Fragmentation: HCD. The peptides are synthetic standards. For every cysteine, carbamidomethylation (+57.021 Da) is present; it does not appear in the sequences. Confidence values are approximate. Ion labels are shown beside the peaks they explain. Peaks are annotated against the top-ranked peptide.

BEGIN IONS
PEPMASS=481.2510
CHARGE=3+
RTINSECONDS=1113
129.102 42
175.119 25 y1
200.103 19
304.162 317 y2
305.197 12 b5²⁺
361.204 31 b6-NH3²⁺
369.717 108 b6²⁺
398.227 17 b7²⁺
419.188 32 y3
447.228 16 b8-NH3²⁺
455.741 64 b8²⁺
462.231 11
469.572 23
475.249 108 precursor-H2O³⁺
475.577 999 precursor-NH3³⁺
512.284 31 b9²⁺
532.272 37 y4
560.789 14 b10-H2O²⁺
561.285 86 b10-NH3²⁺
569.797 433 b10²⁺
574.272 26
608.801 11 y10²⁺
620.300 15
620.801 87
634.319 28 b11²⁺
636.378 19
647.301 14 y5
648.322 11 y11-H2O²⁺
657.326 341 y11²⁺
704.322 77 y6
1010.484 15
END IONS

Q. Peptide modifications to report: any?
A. Nope.

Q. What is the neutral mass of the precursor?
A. It comes to 1440.731 Da, via (m/z − 1.00728) × 3.

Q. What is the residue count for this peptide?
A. 12 amino acid residues.

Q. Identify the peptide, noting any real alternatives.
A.
#1 KPRNLEGDLDER, 0.99

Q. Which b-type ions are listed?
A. b5, b6, b7, b8, b9, b10 and b11.